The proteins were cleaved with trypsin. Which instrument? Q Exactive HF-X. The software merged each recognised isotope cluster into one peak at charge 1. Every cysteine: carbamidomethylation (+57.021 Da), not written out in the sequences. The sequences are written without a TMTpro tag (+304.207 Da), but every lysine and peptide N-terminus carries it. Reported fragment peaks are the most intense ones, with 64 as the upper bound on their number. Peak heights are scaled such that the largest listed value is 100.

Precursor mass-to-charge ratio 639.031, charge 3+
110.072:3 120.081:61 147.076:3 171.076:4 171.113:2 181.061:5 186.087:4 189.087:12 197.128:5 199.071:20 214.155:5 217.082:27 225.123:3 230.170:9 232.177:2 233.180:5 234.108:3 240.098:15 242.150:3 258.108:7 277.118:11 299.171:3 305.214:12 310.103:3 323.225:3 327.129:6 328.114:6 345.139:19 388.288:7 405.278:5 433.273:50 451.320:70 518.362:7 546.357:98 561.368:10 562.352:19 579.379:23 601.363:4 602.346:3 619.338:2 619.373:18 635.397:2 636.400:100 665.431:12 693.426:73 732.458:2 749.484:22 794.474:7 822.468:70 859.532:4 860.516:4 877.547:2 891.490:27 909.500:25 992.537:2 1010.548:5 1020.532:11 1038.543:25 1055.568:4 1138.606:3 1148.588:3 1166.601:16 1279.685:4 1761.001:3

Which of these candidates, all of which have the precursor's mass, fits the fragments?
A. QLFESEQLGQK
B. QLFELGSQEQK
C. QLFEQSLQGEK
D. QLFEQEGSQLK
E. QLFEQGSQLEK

Result: A, QLFESEQLGQK. The counts of b and y ions that match are 13 for A, 6 for B, 5 for C, 5 for D and 5 for E.

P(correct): 0.99
Peaks accounted for: 120.08 = Imm-F; 171.11 = internal LG; 186.09 = internal GQ; 189.09 = internal ES-28; 199.07 = internal ES-18; 214.16 = internal QL-28; 217.08 = internal ES; 240.10 = internal EQ-18; 242.15 = internal QL; 258.11 = internal EQ; 277.12 = internal FE; 299.17 = internal QLG; 305.21 = cleaved tag; 327.13 = internal SEQ-18; 345.14 = internal SEQ; 405.28 = a1; 433.27 = b1; 451.32 = y1; 518.36 = a2; 546.36 = b2; 561.37 = y2-18; 562.35 = y2-17; 579.38 = y2; 619.37 = y3-17; 636.40 = y3; 665.43 = a3; 693.43 = b3; 732.46 = y4-17; 749.48 = y4; 794.47 = a4; 822.47 = b4; 860.52 = y5-17; 877.55 = y5; 891.49 = b5-18; 909.50 = b5; 1010.55 = a6; 1020.53 = b6-18; 1038.54 = b6; 1138.61 = a7; 1148.59 = b7-18; 1166.60 = b7; 1279.69 = b8